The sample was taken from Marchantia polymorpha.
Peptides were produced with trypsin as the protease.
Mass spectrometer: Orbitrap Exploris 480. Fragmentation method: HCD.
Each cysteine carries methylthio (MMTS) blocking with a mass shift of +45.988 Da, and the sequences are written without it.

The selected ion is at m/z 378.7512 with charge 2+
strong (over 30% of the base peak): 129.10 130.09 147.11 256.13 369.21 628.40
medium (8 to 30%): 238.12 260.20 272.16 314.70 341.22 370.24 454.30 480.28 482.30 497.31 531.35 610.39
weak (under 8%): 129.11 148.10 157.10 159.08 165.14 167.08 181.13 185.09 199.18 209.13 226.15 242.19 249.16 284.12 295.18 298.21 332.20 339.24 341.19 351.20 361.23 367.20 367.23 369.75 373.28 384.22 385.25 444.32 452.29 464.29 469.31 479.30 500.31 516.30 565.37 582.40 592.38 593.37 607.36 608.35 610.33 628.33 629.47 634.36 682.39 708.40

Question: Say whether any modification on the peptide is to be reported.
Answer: No modification to report.

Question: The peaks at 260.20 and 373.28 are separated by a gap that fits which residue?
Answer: A residue mass of 113.08, that of leucine or isoleucine (L/I), matches the observed gap of 113.08.

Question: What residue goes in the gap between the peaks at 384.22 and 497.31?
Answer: gap=113.09; residue=leucine or isoleucine (L/I); residue mass=113.08

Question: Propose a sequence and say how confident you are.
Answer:
  KPSALIK - confident

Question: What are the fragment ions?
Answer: 147.11 [y(1)], 260.20 [y(2)], 373.28 [y(3)], 444.32 [y(4)], 531.35 [y(5)], 628.40 [y(6)], 314.70 [y(6)++], 226.15 [b(2)], 384.22 [b(4)], 497.31 [b(5)], 249.16 [b(5)++], 610.39 [b(6)], 129.10 [y(1)-H2O], 130.09 [y(1)-NH3], 242.19 [y(2)-H2O], 209.13 [b(2)-NH3], 295.18 [b(3)-H2O], 367.20 [b(4)-NH3], 479.30 [b(5)-H2O], 480.28 [b(5)-NH3], 592.38 [b(6)-H2O], 593.37 [b(6)-NH3], 469.31 [a(5)], 582.40 [a(6)], 369.75 [parent-H2O++], 370.24 [parent-NH3++], 157.10 [internal PS-CO], 159.08 [internal SA], 167.08 [internal PS-H2O], 185.09 [internal PS], 238.12 [internal PSA-H2O], 256.13 [internal PSA], 272.16 [internal SAL], 298.21 [internal ALI], 369.21 [internal PSAL], 385.25 [internal SALI], 482.30 [internal PSALI]

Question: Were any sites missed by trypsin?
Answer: None.

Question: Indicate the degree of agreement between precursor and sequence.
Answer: Referenced to the computed m/z of 378.7525, the error is -3.5 ppm.

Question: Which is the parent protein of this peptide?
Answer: Phosphoinositide phospholipase C (AXG93_1293s1010, A0A176WG03), residues 405 to 411 (not unique: other genes encoding it, 1).